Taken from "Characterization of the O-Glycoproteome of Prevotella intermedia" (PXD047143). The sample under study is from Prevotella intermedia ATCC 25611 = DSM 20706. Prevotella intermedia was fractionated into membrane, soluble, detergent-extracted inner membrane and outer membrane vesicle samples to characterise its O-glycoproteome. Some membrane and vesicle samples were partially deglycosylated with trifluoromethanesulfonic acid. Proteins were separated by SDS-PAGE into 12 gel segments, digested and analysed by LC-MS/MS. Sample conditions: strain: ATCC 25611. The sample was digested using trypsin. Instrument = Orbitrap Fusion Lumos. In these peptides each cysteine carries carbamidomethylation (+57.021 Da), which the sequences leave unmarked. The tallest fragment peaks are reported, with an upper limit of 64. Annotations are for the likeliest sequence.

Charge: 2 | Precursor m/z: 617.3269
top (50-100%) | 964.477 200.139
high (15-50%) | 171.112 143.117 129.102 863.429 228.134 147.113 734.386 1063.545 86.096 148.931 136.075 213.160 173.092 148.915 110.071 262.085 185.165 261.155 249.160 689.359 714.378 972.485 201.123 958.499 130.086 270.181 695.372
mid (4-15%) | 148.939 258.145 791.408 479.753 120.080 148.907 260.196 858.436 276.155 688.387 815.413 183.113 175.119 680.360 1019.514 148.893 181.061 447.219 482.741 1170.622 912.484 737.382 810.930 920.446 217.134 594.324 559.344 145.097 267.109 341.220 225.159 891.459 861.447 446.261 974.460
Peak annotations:
- 86.096: imm L/I
- 129.102: y1-H2O
- 130.086: y1-NH3
- 143.117: a2
- 147.113: y1
- 171.112: b2
- 260.196: y2
- 270.181: b3
- 482.741: y8++
- 734.386: y6
- 863.429: y7
- 964.477: y8
- 974.460: b9
- 1063.545: y9
ID: GIVTECNSILK - very strong
Modified residues: only the fixed ones
Calculated mass: 1232.6435 Da
Mass error: -3.4 ppm
Intensity explained: 38%
Bonds covered: 6 of 10
Observed mass: 1232.639 Da
Order not fixed by the main ion series: G1-I2, C6-I9
Probably mixed in: NILEHAGSISHELAVEK (3+, m/z 616.33): b2 228.134, y2 276.155, b3 341.220, y4 446.261, y5 559.344, y6 688.387